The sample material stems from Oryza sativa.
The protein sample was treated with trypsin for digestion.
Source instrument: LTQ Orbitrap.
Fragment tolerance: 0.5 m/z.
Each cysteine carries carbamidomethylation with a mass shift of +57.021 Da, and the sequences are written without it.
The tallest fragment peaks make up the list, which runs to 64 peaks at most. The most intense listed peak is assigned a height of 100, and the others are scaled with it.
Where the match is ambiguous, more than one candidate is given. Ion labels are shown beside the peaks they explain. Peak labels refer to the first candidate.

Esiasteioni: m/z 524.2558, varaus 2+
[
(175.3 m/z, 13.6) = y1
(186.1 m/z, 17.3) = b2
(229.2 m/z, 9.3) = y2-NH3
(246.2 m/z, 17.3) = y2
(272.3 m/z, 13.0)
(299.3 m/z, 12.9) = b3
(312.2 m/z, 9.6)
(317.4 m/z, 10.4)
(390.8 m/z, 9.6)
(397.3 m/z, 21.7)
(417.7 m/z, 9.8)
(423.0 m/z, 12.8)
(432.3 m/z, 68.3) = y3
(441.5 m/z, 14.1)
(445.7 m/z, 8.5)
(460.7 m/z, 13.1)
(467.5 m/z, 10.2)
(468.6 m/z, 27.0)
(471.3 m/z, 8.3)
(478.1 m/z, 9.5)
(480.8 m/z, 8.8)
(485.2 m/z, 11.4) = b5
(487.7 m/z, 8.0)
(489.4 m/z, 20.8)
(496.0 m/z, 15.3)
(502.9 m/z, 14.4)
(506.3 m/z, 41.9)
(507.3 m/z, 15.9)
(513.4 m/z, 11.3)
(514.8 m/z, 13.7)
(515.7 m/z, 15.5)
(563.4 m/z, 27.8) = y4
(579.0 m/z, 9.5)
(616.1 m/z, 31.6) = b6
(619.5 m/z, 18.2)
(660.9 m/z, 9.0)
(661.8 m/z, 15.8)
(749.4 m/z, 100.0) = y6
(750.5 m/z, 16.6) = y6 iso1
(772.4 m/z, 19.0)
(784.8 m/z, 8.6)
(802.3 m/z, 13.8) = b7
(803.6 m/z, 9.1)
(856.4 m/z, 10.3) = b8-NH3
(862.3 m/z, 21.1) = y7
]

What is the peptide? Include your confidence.
ANIDAMWAR
Match probability: 99%

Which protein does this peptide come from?
WD-40 repeat protein-like (P0501G08.38-1, A0A0P0WVR0), residues 961 to 969; it is shared, with other genes numbering 2.